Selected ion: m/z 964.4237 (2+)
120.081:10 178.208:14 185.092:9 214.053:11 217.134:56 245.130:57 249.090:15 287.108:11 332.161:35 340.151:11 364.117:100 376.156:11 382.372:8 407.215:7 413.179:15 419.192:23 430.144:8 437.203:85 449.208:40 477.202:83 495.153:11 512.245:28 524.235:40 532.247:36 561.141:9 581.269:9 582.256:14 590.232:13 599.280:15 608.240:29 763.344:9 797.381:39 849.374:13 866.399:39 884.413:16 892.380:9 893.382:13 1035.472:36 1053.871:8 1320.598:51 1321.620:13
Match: TM(ox)DLMPSTPNSNVSPFSS
Estimated probability: 90%
Mods: oxidation on M2
Elemental formula: C80H126N20O31S2
Precursor error: -0.6 ppm
Bond coverage: 8 of 17
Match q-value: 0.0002
Peaks accounted for: 364.117 b3, 437.203 y4, 477.202 b4, 245.130 internal-LM, 1320.598 y13, 524.235 y5, 449.208 a4, 1035.472 y10, 332.161 internal-SPF, 608.240 b5, 512.245 internal-PNSNV, 419.192 y4-H2O, 599.280 internal-PNSNVS, 413.179 internal-PNSN, 249.090 b2, 590.232 b5-H2O, 893.382 b8, 376.156 internal-M(ox)DL, 340.151 y3, 120.081 immonium F, 185.092 b2-CH4SO

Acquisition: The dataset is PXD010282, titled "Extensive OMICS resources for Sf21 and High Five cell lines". Species listed for the study: Spodoptera frugiperda and Trichoplusia ni. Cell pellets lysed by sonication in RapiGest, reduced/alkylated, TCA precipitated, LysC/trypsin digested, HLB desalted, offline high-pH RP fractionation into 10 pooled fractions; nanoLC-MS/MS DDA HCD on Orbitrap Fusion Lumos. Conditions of this sample: strain: High Five; material: cells; extract: tryptic peptides, high pH reversed-phase prefractionated; method: MaxQuant Andromeda peak list, HCD FTMS. Digested with trypsin. Peaks come from MaxQuant's processed lists, in which most multiply charged fragments are given as 1+.